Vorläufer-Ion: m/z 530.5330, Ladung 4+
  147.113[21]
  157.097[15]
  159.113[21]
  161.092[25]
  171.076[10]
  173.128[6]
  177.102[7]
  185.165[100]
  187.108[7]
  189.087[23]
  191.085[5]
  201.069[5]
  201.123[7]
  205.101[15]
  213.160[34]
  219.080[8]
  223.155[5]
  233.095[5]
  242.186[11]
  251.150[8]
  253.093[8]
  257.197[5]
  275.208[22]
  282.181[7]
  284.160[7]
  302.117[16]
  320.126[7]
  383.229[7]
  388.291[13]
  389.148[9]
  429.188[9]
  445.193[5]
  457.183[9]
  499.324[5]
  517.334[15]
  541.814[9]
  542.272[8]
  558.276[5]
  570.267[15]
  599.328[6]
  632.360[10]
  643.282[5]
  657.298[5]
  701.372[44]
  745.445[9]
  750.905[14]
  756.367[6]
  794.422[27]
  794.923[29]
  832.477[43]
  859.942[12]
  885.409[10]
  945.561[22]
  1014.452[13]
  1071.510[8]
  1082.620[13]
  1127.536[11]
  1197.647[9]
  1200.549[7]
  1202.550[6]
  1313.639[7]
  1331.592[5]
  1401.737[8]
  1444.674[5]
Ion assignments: 147.113 is y1+, 275.208 is y2+, 388.291 is y3+, 517.334 is y4+, 632.360 is y5+, 745.445 is y6+, 832.477 is y7+, 945.561 is y8+, 1082.620 is y9+, 541.814 is y9++, 1197.647 is y10+, 599.328 is y10++, 1401.737 is y12+, 701.372 is y12++, 750.905 is y13++, 794.422 is y14++, 859.942 is y15++, 213.160 is b2+, 257.197 is y2-H2O+, 499.324 is y4-H2O+, 282.181 is b3-H2O+, 383.229 is b4-H2O+, 185.165 is a2+, 157.097 is internal VG, 159.113 is internal SV-CO, 161.092 is internal ST-CO, 171.076 is internal ST-H2O, 173.128 is internal LS-CO, 187.108 is internal SV, 189.087 is internal ST, 191.085 is internal MS-CO, 201.069 is internal MS-H2O, 201.123 is internal LS, 205.101 is internal TM-CO, 219.080 is internal MS, 223.155 is internal HL-CO, 233.095 is internal TM, 242.186 is internal LK, 251.150 is internal HL, 253.093 is internal DH, 302.117 is internal STM-H2O, 320.126 is internal STM, 445.193 is internal SLDE, 457.183 is internal GFDH, 794.923 is y14++ isotope
Likeliest peptide: VLSTMSVGFDHLSLDELKK
How sure: 0.99
Mods: none; Molecular formula: C94H155N23O30S; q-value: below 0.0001; Protein: Glyoxylate reductase/hydroxypyruvate reductase (grhprb, A0A8C4IWT2); Measured neutral mass: 2118.103 Da

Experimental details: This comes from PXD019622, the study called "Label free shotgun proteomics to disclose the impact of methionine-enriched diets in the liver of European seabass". Sample organism: Dicentrarchus labrax. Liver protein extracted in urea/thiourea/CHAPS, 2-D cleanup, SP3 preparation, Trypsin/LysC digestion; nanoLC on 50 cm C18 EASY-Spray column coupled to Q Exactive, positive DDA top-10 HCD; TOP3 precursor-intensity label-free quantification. Recorded for this sample: material: liver; time: 85 days of feeding. The proteins underwent trypsin digestion. The data come from Q Exactive.